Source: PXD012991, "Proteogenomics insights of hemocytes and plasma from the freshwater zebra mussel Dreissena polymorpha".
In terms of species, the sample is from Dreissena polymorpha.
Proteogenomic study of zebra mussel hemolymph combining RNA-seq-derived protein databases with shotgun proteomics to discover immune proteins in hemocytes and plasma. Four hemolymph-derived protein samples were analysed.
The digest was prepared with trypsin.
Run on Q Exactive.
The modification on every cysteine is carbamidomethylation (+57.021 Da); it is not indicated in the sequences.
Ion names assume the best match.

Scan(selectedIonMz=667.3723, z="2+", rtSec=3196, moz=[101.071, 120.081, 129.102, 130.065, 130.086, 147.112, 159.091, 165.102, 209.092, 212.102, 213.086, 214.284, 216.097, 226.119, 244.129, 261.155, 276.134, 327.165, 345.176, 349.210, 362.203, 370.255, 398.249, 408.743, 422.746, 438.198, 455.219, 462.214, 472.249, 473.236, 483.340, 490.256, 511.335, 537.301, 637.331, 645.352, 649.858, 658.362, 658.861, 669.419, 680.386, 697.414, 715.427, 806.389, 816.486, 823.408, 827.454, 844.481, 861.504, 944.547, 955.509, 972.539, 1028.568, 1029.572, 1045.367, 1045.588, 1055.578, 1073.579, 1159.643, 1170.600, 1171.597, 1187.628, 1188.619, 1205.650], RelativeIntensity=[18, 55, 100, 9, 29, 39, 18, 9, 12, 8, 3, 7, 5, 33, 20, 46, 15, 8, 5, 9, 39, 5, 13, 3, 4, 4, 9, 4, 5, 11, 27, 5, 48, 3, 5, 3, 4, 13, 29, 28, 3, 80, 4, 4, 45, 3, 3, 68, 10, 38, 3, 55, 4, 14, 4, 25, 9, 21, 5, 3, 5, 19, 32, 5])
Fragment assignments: imm Q (101.071); imm F (120.081); y1-H2O (129.102); y1-NH3 (130.086); y1 (147.112); imm W (159.091); int. TN (216.097); y2-NH3 (244.129); y2 (261.155); int. FQ (276.134); y3-NH3 (345.176); b6++ (349.210); y3 (362.203); a4 (370.255); b4 (398.249); b7++ (422.746); int. WFQ (462.214); y4-H2O (472.249); y4-NH3 (473.236); a5 (483.340); y4 (490.256); b5 (511.335); b9++ (537.301); y5 (637.331); p-H2O++ (658.362); p-NH3++ (658.861); a6 (669.419); b6-NH3 (680.386); b6 (697.414); y6-NH3 (806.389); a7 (816.486); y6 (823.408); b7-NH3 (827.454); b7 (844.481); a8 (944.547); b8-NH3 (955.509); b8 (972.539); a9 (1045.588); b9-H2O (1055.578); b9 (1073.579); b10-NH3 (1170.600); b10 (1187.628)
Candidate: RLGAIWFQTNK 99%
Mods: none; Elemental formula: C62H96N18O15; Monoisotopic mass: 1332.7303 Da; Error: -0.2 ppm; Neutral mass: 1332.730 Da; Order not fixed by the main ion series: R1-A4